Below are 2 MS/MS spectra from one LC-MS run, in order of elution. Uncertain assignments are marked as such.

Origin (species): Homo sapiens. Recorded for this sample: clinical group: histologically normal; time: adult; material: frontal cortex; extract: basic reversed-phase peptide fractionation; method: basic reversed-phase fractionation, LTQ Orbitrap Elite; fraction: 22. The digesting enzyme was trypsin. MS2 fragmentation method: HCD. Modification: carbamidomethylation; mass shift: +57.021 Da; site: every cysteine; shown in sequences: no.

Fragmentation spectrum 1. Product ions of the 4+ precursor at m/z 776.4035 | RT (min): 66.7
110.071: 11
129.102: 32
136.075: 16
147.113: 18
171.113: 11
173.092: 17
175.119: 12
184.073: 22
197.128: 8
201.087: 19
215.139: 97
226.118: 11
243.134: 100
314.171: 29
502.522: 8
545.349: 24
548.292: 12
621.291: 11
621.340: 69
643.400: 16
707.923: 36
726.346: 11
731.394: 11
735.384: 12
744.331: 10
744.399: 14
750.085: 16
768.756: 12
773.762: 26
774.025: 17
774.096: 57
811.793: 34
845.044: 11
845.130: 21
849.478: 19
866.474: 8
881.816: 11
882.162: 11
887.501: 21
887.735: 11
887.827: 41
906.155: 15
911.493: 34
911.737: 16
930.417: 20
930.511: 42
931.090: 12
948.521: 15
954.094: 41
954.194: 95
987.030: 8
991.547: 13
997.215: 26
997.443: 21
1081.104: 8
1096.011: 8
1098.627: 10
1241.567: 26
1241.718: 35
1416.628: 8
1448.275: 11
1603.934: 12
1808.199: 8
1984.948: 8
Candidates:
  LEAENNLAAYRQEADEATLARLDLERK | uncertain
Peak identities: b2 = 243.134, a2 = 215.139, y1-H2O = 129.102, b3 = 314.171, y4 = 545.349, y1 = 147.113, immonium Y = 136.075

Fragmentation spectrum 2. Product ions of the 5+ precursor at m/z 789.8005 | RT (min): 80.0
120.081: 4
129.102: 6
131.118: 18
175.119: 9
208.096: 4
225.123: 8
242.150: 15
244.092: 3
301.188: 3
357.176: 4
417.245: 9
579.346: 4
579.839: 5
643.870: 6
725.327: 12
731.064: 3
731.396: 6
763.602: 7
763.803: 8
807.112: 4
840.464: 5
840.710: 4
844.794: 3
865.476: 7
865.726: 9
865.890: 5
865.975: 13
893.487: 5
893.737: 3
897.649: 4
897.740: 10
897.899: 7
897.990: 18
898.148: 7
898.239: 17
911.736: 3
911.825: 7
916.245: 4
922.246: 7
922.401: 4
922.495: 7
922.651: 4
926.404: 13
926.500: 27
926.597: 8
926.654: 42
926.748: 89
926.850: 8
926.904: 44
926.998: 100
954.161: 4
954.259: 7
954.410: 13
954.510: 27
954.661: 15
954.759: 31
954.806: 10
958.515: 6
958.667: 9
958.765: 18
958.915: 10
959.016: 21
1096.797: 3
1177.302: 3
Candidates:
  LQDETNLRLEAENNLAAYRQEADEATLARLDLER with an M+1 precursor | uncertain
Peak identities: b2 = 242.150, y1 = 175.119, y3 = 417.245, b2-NH3 = 225.123, b3 = 357.176